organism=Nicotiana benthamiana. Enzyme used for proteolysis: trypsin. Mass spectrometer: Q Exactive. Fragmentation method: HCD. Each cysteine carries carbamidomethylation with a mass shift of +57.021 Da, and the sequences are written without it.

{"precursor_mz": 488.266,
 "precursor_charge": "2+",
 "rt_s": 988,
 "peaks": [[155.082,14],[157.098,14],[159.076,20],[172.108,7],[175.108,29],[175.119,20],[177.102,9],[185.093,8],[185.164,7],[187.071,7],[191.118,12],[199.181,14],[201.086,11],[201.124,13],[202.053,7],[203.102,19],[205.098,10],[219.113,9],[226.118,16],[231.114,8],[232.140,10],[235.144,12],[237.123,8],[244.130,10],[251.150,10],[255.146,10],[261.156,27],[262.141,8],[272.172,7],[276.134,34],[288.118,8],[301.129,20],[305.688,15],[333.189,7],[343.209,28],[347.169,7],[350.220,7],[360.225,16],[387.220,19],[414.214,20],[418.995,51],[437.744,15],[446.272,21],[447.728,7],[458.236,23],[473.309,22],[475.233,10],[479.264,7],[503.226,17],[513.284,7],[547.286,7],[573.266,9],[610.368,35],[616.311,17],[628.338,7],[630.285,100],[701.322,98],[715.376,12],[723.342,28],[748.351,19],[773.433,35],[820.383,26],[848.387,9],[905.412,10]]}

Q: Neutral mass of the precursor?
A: 974.517 Da, calculated as (m/z − 1.00728) × 2.

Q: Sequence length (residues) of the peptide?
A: The peptide has 8 residues.

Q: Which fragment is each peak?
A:
  261.156 y2
  360.225 y3
  473.309 y4
  610.368 y5
  305.688 y5²⁺
  773.433 y6
  387.220 y6²⁺
  437.744 y7²⁺
  203.102 b2
  503.226 b4
  616.311 b5
  715.376 b6
  244.130 y2-NH3
  185.093 b2-H2O
  175.108 a2
  475.233 a4
  479.264 prec-H2O²⁺
  350.220 internal-HLV
  414.214 internal-YHL
  513.284 internal-YHLV

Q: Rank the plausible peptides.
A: TTYHLVNK, very strong

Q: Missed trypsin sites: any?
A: No missed sites.